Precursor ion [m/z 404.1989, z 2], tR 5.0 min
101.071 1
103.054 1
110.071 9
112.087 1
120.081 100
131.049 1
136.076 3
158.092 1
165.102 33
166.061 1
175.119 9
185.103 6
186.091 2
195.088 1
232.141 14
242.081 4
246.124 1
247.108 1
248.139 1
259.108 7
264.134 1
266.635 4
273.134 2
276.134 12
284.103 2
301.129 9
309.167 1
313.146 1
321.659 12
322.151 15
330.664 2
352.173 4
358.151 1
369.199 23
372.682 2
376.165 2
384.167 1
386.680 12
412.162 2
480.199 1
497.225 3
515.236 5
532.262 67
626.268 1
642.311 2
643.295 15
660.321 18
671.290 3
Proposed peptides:
* FAGNWGR 85%
Modified residues: none
Elemental formula: C37H50N12O9
Monoisotopic mass: 806.3824 Da
Mass error: +1.1 ppm
Explained intensity: 65%
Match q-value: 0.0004
Ion assignments: immonium R-NH3 at 112.087 | immonium F at 120.081 | y1-NH3 at 158.092 | y1 at 175.119 | y2 at 232.141 | a3 at 248.139 | y4^2+ at 266.635 | internal-NW-CO at 273.134 | b3 at 276.134 | internal-NW at 301.129 | y6-NH3^2+ at 322.151 | y6^2+ at 330.664 | internal-GNW at 358.151 | y4-NH3 at 515.236 | y4 at 532.262 | y6-NH3 at 643.295 | y6 at 660.321

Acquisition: Digestion was done with trypsin. Fragmentation used: HCD.